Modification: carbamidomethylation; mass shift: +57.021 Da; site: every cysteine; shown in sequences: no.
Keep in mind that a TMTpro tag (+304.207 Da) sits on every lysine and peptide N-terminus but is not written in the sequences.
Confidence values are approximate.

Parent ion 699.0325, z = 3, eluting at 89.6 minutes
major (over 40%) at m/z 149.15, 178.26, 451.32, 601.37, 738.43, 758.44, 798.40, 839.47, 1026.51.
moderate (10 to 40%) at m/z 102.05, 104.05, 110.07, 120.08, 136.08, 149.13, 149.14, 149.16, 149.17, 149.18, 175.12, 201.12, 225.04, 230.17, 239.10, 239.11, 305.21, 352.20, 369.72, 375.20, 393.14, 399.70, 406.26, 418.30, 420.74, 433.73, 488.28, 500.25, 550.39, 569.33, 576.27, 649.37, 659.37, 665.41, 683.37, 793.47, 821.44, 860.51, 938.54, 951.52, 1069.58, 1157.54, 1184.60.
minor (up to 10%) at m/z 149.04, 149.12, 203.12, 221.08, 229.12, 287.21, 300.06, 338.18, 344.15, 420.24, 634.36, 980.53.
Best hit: TYNDIDMVTHLLAER - almost certain
Calculated mass: 2094.0740 Da
Mass error: +0.8 ppm
Share of listed intensity explained: 54%
Backbone bonds with an ion: 13 of 14
Source protein: Trafficking protein, kinesin binding 2 (Trak2, Q6P9N8)
Position in protein: 108-122
Protein's organism: Mus musculus
Measured neutral mass: 2094.076 Da
Order taken from the database: A13-E14
Labelled peaks: imm E at 102.05, imm M at 104.05, imm H at 110.07, imm Y at 136.08, y1 at 175.12, int VT at 201.12, int DI at 229.12, int TH at 239.11, whole tag at 305.21, int VTH at 338.18, int DID at 344.15, int THL at 352.20, y6 2+ at 369.72, y3 at 375.20, int YND at 393.14, b1 at 406.26, y7 2+ at 420.24, y4 at 488.28, b2 at 569.33, y5 at 601.37, b3 at 683.37, y6 at 738.43, b4 at 798.40, y7 at 839.47, y8 at 938.54, b6 at 1026.51, y9 at 1069.58, b7 at 1157.54, y10 at 1184.60

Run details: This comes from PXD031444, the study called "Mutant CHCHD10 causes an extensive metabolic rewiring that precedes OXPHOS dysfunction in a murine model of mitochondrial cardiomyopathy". Sample species: Mus musculus. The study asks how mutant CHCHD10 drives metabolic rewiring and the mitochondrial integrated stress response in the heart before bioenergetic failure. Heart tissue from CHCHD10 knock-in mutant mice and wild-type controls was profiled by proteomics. Sample conditions: material: heart. Protease used: trypsin. How were the spectra acquired? On Orbitrap Fusion Lumos, using HCD.